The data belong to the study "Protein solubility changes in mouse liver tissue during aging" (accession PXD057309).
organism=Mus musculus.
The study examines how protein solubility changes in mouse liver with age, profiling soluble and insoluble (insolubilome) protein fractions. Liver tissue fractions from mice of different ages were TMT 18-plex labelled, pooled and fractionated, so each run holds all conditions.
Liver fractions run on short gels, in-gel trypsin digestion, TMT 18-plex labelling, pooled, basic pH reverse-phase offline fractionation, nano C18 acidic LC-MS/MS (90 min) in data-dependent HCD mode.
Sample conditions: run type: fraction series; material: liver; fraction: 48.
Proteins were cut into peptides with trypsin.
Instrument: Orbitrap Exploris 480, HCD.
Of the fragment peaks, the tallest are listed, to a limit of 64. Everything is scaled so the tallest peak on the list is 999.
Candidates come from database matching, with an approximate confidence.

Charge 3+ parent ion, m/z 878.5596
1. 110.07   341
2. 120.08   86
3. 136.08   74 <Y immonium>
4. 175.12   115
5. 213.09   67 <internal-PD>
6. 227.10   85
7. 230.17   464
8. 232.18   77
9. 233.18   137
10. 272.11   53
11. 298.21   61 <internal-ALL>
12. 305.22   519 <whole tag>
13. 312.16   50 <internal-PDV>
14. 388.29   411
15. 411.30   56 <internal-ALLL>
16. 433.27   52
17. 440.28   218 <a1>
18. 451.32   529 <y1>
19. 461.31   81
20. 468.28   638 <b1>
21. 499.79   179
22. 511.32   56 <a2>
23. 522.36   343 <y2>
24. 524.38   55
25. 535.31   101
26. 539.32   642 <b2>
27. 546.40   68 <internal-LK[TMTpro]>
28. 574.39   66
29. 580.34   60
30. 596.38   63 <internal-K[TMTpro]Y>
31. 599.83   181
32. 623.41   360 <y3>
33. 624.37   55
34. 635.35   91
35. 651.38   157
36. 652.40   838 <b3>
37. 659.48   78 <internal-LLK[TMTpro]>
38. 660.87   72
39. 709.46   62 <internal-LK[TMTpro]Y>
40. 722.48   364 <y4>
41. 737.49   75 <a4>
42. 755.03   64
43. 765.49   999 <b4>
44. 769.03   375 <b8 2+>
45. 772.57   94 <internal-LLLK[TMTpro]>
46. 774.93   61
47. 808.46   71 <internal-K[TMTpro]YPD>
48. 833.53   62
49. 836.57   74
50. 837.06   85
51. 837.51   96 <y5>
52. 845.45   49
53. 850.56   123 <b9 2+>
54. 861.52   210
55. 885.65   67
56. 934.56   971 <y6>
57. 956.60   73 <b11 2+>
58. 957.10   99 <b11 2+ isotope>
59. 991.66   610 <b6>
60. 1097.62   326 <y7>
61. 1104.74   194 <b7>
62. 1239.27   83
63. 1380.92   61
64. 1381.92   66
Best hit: [TMTpro]-YALLLLLK[TMTpro]YPDVTAK[TMTpro] 0.99
Theoretical neutral mass: 2632.6389 Da | Precursor mass error: +6.8 ppm | Bond coverage: 13 of 14 | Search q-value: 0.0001 | Organism: Mus musculus | Measured neutral mass: 2632.657 Da